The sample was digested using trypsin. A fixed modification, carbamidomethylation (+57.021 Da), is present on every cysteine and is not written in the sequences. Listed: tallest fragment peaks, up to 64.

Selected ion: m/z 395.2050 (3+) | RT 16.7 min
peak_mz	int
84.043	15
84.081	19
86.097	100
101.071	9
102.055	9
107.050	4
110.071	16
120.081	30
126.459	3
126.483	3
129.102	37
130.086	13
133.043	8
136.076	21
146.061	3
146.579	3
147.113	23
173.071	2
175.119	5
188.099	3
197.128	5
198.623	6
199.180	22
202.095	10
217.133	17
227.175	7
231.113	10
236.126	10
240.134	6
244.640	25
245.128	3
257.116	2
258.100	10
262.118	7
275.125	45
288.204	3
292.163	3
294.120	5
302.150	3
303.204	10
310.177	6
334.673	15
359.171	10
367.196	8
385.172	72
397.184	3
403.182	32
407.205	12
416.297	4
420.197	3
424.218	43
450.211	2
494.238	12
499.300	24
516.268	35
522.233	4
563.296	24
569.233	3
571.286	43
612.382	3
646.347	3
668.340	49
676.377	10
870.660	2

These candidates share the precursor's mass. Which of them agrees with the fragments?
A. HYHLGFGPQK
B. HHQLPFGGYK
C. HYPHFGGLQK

B. Count the b and y ions that match: 1 for A, 11 for B and 1 for C.

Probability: 99%
What each peak is: 147.113 [y1 +K] | 310.177 [y2 +Y] | 367.196 [y3 +G] | 424.218 [y4 +G] | 571.286 [y5 +F] | 668.340 [y6 +P] | 334.673 [y6 2+] | 275.125 [b2 +HH] | 403.182 [b3 +Q] | 202.095 [b3 2+] | 516.268 [b4 +L] | 129.102 [y1-H2O] | 130.086 [y1-NH3] | 292.163 [y2-H2O] | 257.116 [b2-H2O] | 385.172 [b3-H2O] | 217.133 [int(PF-CO)] | 245.128 [int(PF)] | 262.118 [int(FGG)] | 302.150 [int(PFG)] | 359.171 [int(PFGG)] | 522.233 [int(PFGGY)] | 84.043 [immonium Q-NH3] | 84.081 [immonium K-NH3] | 86.097 [immonium L/I] | 101.071 [immonium Q] | 110.071 [immonium H] | 120.081 [immonium F] | 136.076 [immonium Y]